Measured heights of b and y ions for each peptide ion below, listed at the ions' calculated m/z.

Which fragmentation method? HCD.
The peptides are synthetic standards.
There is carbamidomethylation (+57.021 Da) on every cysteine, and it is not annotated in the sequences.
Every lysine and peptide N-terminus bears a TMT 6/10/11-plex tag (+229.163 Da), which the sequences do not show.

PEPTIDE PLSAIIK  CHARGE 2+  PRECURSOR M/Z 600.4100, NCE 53
* 527.339, 1000 b(3)
* 376.276, 810 y(1)
* 598.376, 620 b(4)
* 440.307, 570 b(2)
* 489.360, 430 y(2)
* 327.223, 140 b(1)
* 711.460, 140 b(5)
* 602.444, 110 y(3)
* 673.481, 50 y(4)
* 760.513, 50 y(5)
* 824.544, 10 b(6)
* 873.597, 10 y(6)

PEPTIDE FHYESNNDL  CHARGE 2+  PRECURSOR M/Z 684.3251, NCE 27
* 618.778, 1000 b(8)^2+
* 561.264, 240 b(7)^2+
* 806.403, 170 b(4)
* 514.298, 130 b(2)
* 504.243, 110 b(6)^2+
* 677.361, 100 b(3)
* 403.705, 70 b(4)^2+
* 447.221, 60 b(5)^2+
* 562.247, 50 y(5)
* 893.435, 50 b(5)
* 1007.478, 50 b(6)
* 361.172, 40 y(3)
* 377.239, 30 b(1)
* 247.129, 20 y(2)
* 475.215, 20 y(4)
* 691.289, 20 y(6)
* 854.353, 10 y(7)
* 1121.521, 10 b(7)

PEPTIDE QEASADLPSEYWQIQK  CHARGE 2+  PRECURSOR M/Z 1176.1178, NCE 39
* 831.405, 1000 b(6)
* 504.334, 380 y(2)
* 376.276, 370 y(1)
* 487.271, 340 b(2)
* 944.489, 340 b(7)
* 358.229, 290 b(1)
* 558.308, 220 b(3)
* 645.341, 220 b(4)
* 617.418, 190 y(3)
* 745.477, 160 y(4)
* 716.378, 120 b(5)
* 931.556, 100 y(5)
* 1094.620, 60 y(6)
* 1407.747, 60 y(9)
* 1257.616, 50 b(10)
* 1041.541, 30 b(8)

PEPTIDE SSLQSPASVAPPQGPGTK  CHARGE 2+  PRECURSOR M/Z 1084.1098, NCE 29
* 1010.583, 1000 y(8)
* 1157.636, 640 b(10)
* 732.409, 290 b(5)
* 1081.620, 250 y(9)
* 1086.599, 250 b(9)
* 688.419, 220 y(5)
* 645.377, 210 b(4)
* 913.530, 160 y(7)
* 987.531, 160 b(8)
* 631.398, 150 y(4)
* 1435.811, 140 y(13)
* 517.318, 100 b(3)
* 900.499, 80 b(7)
* 376.276, 70 y(1)
* 404.234, 50 b(2)
* 1267.721, 50 y(11)
* 1522.843, 50 y(14)
* 816.478, 40 y(6)
* 1479.800, 40 b(13)
* 317.202, 30 b(1)
* 477.323, 30 y(2)
* 1180.689, 30 y(10)
* 1254.689, 30 b(11)
* 1536.822, 30 b(14)
* 1650.901, 20 y(15)
* 534.345, 10 y(3)
* 718.409, 10 y(13)^2+
* 1338.758, 10 y(12)

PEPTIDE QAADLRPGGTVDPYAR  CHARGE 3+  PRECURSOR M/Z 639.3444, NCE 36
* 506.272, 1000 y(4)
* 705.881, 690 b(12)^2+
* 615.330, 590 b(4)
* 651.352, 430 y(12)^2+
* 175.119, 150 y(1)
* 1032.511, 130 y(10)
* 442.761, 80 b(6)^2+
* 358.229, 70 b(1)
* 429.266, 50 b(2)
* 500.303, 40 b(3)
* 835.939, 40 b(14)^2+
* 516.759, 30 y(10)^2+
* 728.414, 30 b(5)
* 754.407, 30 b(13)^2+
* 871.457, 30 b(15)^2+
* 935.458, 30 y(9)
* 598.833, 20 b(10)^2+
* 648.367, 20 b(11)^2+
* 779.902, 20 y(15)^2+
* 878.437, 20 y(8)
* 246.156, 10 y(2)
* 621.299, 10 y(5)
* 821.415, 10 y(7)

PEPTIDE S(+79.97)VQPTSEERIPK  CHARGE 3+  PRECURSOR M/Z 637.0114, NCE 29
* 436.282, 1000 y(5)^2+
* 643.369, 840 y(9)^2+
* 473.328, 740 y(2)
* 624.296, 420 b(3)
* 371.760, 340 y(4)^2+
* 756.933, 300 y(11)^2+
* 397.169, 230 b(1)
* 376.276, 180 y(1)
* 586.413, 170 y(3)
* 662.311, 170 b(9)^2+
* 707.399, 170 y(10)^2+
* 544.319, 150 y(7)^2+
* 237.168, 90 y(2)^2+
* 1038.471, 70 b(7)
* 718.853, 60 b(10)^2+
* 500.803, 30 y(6)^2+
* 1285.731, 30 y(9)

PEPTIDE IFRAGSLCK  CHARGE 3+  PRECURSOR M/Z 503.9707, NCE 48
* 343.254, 1000 b(1)
* 536.306, 820 y(2)
* 376.276, 690 y(1)
* 490.323, 410 b(2)
* 323.716, 180 b(3)^2+
* 649.390, 150 y(3)
* 793.444, 130 y(5)
* 864.481, 120 y(6)
* 431.261, 90 b(6)^2+
* 736.422, 80 y(4)
* 268.657, 50 y(2)^2+
* 387.745, 50 b(5)^2+
* 584.329, 50 y(8)^2+
* 487.803, 30 b(7)^2+
* 861.514, 30 b(6)
* 567.818, 20 b(8)^2+
* 774.482, 20 b(5)

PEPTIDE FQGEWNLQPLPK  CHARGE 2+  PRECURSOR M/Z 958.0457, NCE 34
* 473.328, 1000 y(2)
* 683.465, 480 y(4)
* 1232.626, 360 b(8)
* 991.484, 230 b(6)
* 691.361, 190 b(4)
* 1104.568, 180 b(7)
* 1442.763, 130 b(10)
* 377.239, 120 b(1)
* 505.297, 100 b(2)
* 877.441, 100 b(5)
* 376.276, 80 y(1)
* 811.524, 50 y(5)
* 562.319, 40 b(3)
* 586.413, 40 y(3)
* 1038.651, 40 y(7)
* 924.608, 30 y(6)
* 1224.730, 30 y(8)
* 1329.679, 20 b(9)
* 1410.794, 20 y(10)
* 1538.853, 20 y(11)